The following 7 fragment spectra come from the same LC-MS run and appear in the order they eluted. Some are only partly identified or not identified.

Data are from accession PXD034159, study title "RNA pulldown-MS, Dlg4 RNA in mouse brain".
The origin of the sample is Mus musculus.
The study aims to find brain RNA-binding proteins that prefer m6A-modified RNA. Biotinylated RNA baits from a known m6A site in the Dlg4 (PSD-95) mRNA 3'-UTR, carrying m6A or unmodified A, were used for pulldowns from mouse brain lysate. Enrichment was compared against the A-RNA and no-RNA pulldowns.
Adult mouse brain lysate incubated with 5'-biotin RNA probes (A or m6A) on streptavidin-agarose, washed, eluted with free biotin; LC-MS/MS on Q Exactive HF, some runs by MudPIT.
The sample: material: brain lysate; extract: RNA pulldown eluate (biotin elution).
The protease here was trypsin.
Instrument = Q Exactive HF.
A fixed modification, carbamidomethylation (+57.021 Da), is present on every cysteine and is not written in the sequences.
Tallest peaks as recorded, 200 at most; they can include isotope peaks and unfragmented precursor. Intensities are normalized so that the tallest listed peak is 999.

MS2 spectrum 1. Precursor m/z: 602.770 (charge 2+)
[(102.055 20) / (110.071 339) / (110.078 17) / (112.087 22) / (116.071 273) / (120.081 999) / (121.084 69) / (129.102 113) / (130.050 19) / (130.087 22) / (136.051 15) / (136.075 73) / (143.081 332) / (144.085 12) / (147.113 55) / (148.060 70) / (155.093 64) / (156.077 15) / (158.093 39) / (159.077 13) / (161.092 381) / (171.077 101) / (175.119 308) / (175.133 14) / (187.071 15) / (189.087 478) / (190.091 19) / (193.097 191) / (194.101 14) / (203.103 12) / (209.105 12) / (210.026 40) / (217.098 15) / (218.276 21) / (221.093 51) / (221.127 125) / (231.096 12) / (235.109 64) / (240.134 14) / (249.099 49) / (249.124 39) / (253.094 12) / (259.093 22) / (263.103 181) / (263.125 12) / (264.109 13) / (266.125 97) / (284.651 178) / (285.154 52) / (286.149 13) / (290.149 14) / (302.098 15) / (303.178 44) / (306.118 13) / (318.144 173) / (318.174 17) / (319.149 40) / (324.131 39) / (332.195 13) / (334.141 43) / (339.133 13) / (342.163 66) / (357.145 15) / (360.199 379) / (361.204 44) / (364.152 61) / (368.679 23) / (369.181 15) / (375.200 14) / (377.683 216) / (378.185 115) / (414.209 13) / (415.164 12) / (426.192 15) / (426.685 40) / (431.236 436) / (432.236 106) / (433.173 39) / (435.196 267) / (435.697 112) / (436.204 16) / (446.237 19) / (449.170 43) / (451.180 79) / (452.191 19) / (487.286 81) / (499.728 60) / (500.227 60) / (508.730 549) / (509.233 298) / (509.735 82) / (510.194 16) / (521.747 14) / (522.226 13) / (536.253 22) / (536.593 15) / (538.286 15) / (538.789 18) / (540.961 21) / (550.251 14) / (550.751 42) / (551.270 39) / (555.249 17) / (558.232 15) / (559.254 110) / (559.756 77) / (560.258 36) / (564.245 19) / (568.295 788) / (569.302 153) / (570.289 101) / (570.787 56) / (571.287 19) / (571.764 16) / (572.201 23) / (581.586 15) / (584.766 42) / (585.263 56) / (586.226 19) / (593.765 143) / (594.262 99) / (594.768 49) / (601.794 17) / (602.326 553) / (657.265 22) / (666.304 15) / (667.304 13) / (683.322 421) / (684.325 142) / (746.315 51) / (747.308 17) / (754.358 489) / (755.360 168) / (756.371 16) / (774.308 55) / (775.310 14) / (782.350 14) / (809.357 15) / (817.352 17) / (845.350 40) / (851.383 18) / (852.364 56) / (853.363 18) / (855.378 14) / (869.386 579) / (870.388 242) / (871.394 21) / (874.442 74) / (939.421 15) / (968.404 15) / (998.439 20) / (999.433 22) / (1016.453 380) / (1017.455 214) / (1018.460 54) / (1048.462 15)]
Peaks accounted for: 175.12 -> y1 +R | 303.18 -> y2 +Q | 360.20 -> y3 +G | 431.24 -> y4 +A | 568.30 -> y5 +H | 284.65 -> y5²⁺ | 683.32 -> y6 +D | 342.16 -> y6²⁺ | 754.36 -> y7 +A | 377.68 -> y7²⁺ | 869.39 -> y8 +D | 435.20 -> y8²⁺ | 1016.45 -> y9 +F | 508.73 -> y9²⁺ | 559.25 -> y10²⁺ +T | 189.09 -> b2 +ST | 451.18 -> b4 +FD | 774.31 -> b7 +ADH | 158.09 -> y1-NH3 | 286.15 -> y2-NH3 | 414.21 -> y4-NH3 | 551.27 -> y5-NH3 | 368.68 -> y7-H2O²⁺ | 852.36 -> y8-NH3 | 426.19 -> y8-H2O²⁺ | 426.69 -> y8-NH3²⁺ | 998.44 -> y9-H2O | 999.43 -> y9-NH3 | 499.73 -> y9-H2O²⁺ | 550.25 -> y10-H2O²⁺ | 171.08 -> b2-H2O | 318.14 -> b3-H2O | 433.17 -> b4-H2O | 161.09 -> a2 | 746.32 -> a7 | 593.77 -> p-H2O²⁺ | 159.08 -> int DA-CO | 187.07 -> int DA | 209.11 -> int HA | 221.13 -> int TF-CO | 235.11 -> int FD-CO | 249.12 -> int TF | 253.09 -> int DH | 263.10 -> int FD | 266.13 -> int HAG | 302.10 -> int DAD | 324.13 -> int ADH | 334.14 -> int FDA | 364.15 -> int TFD | 110.07 -> imm. H | 112.09 -> imm. R-NH3 | 120.08 -> imm. F | 121.08 -> imm. F+i | 190.09 -> b2+i | 264.11 -> int FD+i | 285.15 -> y5²⁺+i | 319.15 -> b3-H2O+i | 361.20 -> y3+i | 369.18 -> y7-H2O²⁺+i | 378.19 -> y7²⁺+i | 432.24 -> y4+i | 435.70 -> y8²⁺+i | 500.23 -> y9-H2O²⁺+i | 509.23 -> y9²⁺+i | 509.74 -> y9²⁺+2i | 559.76 -> y10²⁺+i | 560.26 -> y10²⁺+2i | 569.30 -> y5+i | 594.26 -> p-H2O²⁺+i | 594.77 -> p-H2O²⁺+2i | 684.33 -> y6+i | 755.36 -> y7+i | 775.31 -> b7+i | 853.36 -> y8-NH3+i | 870.39 -> y8+i | 871.39 -> y8+2i | 1017.46 -> y9+i | 1018.46 -> y9+2i
Suggested sequence: STFDADHAGQR [99%]
Matched intensity: 78%

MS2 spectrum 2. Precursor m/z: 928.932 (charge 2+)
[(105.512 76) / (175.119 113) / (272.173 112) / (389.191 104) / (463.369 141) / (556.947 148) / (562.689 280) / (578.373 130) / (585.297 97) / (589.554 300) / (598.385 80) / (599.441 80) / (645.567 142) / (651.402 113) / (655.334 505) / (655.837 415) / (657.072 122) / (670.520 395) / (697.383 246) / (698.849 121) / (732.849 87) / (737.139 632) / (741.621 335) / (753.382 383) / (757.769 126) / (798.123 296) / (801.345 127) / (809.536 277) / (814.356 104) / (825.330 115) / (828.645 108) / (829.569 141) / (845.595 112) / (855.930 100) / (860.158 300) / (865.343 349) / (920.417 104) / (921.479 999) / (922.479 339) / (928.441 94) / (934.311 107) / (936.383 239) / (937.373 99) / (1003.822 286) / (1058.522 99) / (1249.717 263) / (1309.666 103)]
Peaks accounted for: 175.12 -> y1 +R | 585.30 -> y5 | 753.38 -> y7 +PA | 921.48 -> y9 +PA | 1058.52 -> y10 +H | 1309.67 -> y13 +PPG | 655.33 -> y13²⁺ | 698.85 -> y14²⁺ +S | 936.38 -> b10 | 920.42 -> p-NH3²⁺ | 389.19 -> int PPGH | 655.84 -> y13²⁺+i | 922.48 -> y9+i
Suggested sequence: GSNSDSPPGHPAPAPSPER [90%]
Matched intensity: 36%

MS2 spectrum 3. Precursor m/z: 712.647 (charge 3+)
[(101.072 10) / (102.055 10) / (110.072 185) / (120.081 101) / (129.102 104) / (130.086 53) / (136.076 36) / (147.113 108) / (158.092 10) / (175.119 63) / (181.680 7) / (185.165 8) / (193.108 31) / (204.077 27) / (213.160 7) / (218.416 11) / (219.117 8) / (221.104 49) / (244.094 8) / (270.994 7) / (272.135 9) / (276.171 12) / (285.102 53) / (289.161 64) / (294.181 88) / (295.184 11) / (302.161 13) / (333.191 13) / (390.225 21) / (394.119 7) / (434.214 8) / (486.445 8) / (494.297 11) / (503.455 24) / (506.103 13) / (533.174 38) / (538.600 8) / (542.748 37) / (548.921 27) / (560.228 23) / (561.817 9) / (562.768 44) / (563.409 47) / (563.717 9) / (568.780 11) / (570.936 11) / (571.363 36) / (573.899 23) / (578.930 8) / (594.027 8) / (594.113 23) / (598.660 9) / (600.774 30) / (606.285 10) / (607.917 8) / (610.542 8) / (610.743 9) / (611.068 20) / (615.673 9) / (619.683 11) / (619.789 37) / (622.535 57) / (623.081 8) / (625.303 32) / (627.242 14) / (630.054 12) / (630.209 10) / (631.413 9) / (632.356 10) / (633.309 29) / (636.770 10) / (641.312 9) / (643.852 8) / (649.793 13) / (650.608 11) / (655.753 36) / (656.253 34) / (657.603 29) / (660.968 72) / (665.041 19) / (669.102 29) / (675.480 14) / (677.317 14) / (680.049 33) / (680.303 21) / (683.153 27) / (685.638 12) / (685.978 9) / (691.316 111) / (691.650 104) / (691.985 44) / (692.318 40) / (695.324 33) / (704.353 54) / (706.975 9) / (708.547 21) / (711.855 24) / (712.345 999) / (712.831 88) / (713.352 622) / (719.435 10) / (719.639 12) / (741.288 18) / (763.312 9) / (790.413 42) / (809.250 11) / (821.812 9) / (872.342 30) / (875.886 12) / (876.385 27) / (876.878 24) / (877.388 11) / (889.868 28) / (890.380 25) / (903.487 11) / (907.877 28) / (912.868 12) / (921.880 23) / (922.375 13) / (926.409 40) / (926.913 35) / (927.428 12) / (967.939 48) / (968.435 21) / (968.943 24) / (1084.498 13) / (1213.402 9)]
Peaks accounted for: 147.11 -> y1 +K | 294.18 -> y2 +F | 494.30 -> y4 +TV | 390.23 -> y6²⁺ +RE | 568.78 -> y9²⁺ +NQD | 633.31 -> y10²⁺ +E | 926.41 -> y15²⁺ | 285.10 -> b2 +HM[Oxidation] | 821.81 -> b13²⁺ | 872.34 -> b14²⁺ +T | 921.88 -> b15²⁺ +V | 129.10 -> y1-H2O | 130.09 -> y1-NH3 | 276.17 -> y2-H2O | 221.10 -> b2-CH4SO | 434.21 -> b4-CH4SO | 912.87 -> b15-H2O²⁺ | 691.32 -> p-CH4SO³⁺ | 706.98 -> p-NH3³⁺ | 101.07 -> imm. Q | 102.06 -> imm. E | 110.07 -> imm. H | 120.08 -> imm. F | 295.18 -> y2+i | 691.65 -> p-CH4SO³⁺+i | 691.99 -> p-CH4SO³⁺+2i | 692.32 -> p-CH4SO³⁺+3i | 922.38 -> b15²⁺+i | 926.91 -> y15²⁺+i
Suggested sequence: HM[Oxidation]VNEEDENQDRETVFK [99%]
Matched intensity: 27%

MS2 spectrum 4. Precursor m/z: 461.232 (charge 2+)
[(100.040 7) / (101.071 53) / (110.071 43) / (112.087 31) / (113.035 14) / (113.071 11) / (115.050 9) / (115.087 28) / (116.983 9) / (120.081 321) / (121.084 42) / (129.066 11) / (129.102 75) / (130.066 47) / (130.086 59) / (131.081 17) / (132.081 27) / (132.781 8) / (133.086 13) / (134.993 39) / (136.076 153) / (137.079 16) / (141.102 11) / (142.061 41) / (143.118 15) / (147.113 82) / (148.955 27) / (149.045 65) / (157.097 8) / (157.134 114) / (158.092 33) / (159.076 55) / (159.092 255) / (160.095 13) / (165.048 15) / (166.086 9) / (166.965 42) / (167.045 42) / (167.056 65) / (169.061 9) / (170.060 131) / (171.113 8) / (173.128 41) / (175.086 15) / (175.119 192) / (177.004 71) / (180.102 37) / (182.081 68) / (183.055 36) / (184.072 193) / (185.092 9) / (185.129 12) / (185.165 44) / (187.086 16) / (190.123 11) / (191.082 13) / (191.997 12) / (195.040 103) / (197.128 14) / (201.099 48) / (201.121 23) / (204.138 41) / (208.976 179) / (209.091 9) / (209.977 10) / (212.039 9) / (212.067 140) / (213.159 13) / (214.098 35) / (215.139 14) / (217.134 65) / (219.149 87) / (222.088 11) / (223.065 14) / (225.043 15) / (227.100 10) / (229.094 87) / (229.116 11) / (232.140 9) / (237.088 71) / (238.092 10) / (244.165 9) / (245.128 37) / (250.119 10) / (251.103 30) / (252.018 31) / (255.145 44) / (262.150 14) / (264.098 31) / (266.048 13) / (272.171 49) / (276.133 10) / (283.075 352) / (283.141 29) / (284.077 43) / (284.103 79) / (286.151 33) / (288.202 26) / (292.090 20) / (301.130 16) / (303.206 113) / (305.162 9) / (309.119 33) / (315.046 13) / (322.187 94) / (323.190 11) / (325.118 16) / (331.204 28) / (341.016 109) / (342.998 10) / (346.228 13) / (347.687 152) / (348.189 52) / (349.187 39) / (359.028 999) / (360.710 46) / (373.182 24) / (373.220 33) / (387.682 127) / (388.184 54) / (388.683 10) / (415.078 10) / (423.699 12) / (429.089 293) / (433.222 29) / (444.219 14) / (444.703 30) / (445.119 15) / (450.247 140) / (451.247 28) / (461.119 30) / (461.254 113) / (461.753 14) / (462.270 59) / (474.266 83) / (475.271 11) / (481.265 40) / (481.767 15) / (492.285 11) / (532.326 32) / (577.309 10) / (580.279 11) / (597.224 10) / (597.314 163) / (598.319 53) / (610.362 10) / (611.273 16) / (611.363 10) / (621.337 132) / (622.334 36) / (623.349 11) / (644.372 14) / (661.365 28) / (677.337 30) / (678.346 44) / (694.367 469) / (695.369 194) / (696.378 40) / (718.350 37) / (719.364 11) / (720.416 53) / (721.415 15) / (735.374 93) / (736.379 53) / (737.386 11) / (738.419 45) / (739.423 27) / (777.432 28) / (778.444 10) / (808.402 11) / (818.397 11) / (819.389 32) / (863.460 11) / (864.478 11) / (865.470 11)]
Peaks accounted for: 175.12 -> y1 +R | 272.17 -> y2 +P | 373.22 -> y3 +T | 474.27 -> y4 +T | 621.34 -> y5 +F | 735.37 -> y6 +N | 301.13 -> b2 +WN | 158.09 -> y1-NH3 | 255.15 -> y2-NH3 | 718.35 -> y6-NH3 | 284.10 -> b2-NH3 | 112.09 -> imm. R-NH3 | 120.08 -> imm. F | 159.09 -> imm. W | 121.08 -> imm. F+i | 160.10 -> imm. W+i | 475.27 -> y4+i | 622.33 -> y5+i | 736.38 -> y6+i | 737.39 -> y6+2i
Suggested sequence: WNFTTPR [99%]
Matched intensity: 17%

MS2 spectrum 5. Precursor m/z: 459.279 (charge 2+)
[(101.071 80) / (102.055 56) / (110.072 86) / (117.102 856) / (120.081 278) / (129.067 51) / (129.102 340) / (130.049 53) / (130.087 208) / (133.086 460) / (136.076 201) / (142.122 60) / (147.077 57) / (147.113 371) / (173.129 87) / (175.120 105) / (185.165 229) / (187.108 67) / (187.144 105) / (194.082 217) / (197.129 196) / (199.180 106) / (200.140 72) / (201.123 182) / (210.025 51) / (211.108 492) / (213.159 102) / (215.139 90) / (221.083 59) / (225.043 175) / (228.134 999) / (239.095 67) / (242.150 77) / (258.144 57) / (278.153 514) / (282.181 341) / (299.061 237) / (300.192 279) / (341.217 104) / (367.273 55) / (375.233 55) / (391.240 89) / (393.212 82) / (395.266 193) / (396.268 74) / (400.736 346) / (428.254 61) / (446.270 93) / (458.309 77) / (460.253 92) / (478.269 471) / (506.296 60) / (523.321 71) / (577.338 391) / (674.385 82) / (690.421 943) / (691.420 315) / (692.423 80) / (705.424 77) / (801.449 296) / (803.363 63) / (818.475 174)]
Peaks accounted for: 147.11 -> y1 +K | 278.15 -> y2 +M | 391.24 -> y3 +I | 478.27 -> y4 +S | 577.34 -> y5 +V | 690.42 -> y6 +L | 818.48 -> y7 +Q | 228.13 -> b2 +VQ | 341.22 -> b3 +L | 129.10 -> y1-H2O | 130.09 -> y1-NH3 | 801.45 -> y7-NH3 | 400.74 -> y7-H2O²⁺ | 211.11 -> b2-NH3 | 200.14 -> a2 | 173.13 -> int SI-CO | 185.17 -> int LV-CO | 187.11 -> int VS | 201.12 -> int SI | 213.16 -> int LV | 242.15 -> int QL | 282.18 -> int LVS-H2O | 300.19 -> int LVS | 101.07 -> imm. Q | 691.42 -> y6+i | 692.42 -> y6+2i
Suggested sequence: VQLVSIMK [99%]
Matched intensity: 62%

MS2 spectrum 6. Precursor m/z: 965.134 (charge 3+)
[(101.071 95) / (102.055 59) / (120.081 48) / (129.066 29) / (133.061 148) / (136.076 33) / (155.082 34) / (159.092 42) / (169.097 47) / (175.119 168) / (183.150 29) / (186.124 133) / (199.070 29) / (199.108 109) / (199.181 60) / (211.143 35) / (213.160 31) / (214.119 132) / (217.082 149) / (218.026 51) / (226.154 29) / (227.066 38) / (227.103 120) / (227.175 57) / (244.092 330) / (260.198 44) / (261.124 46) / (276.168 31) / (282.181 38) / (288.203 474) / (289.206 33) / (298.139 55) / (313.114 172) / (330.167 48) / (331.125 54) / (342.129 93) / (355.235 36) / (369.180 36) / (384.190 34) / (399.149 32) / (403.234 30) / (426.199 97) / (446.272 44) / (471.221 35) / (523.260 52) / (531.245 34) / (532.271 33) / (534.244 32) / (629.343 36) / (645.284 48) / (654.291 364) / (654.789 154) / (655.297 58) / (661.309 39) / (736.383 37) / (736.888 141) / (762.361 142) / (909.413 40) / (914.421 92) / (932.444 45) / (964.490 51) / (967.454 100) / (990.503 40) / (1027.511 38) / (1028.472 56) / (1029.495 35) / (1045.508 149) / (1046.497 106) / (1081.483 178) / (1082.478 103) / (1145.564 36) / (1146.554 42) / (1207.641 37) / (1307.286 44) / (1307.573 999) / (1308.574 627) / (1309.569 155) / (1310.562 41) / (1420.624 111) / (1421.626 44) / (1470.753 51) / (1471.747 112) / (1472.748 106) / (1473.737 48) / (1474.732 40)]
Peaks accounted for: 175.12 -> y1 +R | 288.20 -> y2 +I | 403.23 -> y3 +D | 532.27 -> y4 +E | 661.31 -> y5 +E | 762.36 -> y6 +T | 909.41 -> y7 +F | 1081.48 -> y9 +DG | 1307.57 -> y11 +PE | 654.29 -> y11²⁺ | 244.09 -> b2 +DQ | 331.13 -> b3 +S | 531.25 -> b5 +LS | 932.44 -> b9 | 1045.51 -> b10 +L | 645.28 -> y11-H2O²⁺ | 227.07 -> b2-NH3 | 313.11 -> b3-H2O | 426.20 -> b4-H2O | 914.42 -> b9-H2O | 1027.51 -> b10-H2O | 1028.47 -> b10-NH3 | 183.15 -> int LP-CO | 199.07 -> int SE-H2O | 199.11 -> int PE-CO | 199.18 -> int IL-CO | 211.14 -> int LP | 213.16 -> int LV | 217.08 -> int SE | 227.10 -> int PE | 227.18 -> int IL | 330.17 -> int SEL | 342.13 -> int PED | 399.15 -> int PEDG | 101.07 -> imm. Q | 102.06 -> imm. E | 120.08 -> imm. F | 289.21 -> y2+i | 654.79 -> y11²⁺+i | 655.30 -> y11²⁺+2i | 1082.48 -> y9+i | 1308.57 -> y11+i | 1309.57 -> y11+2i | 1310.56 -> y11+3i
Suggested sequence: DQSLSSNSILLVSELPEDGFTEEDIR [99%]
Matched intensity: 71%

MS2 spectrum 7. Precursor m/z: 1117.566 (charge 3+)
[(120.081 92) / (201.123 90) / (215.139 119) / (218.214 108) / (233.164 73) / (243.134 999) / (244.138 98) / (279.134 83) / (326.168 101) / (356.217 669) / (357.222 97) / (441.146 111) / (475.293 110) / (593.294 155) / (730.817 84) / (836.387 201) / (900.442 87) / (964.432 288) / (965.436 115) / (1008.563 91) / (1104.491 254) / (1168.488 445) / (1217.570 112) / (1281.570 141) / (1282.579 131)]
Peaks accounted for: 593.29 -> y5 | 836.39 -> y8 +GAD | 964.43 -> y10 +GA | 1168.49 -> y12 +GM[Oxidation] | 1281.57 -> y13 +I | 243.13 -> b2 +LE | 356.22 -> b3 +L | 900.44 -> y10-CH4SO | 1104.49 -> y12-CH4SO | 1217.57 -> y13-CH4SO | 215.14 -> a2 | 201.12 -> int IS | 326.17 -> int PVE | 120.08 -> imm. F | 244.14 -> b2+i | 357.22 -> b3+i | 965.44 -> y10+i | 1282.58 -> y13+i
Suggested sequence: LELFPVELEKDSEGLGISIIGM[Oxidation]GAGADM[Oxidation]GLEK [60%]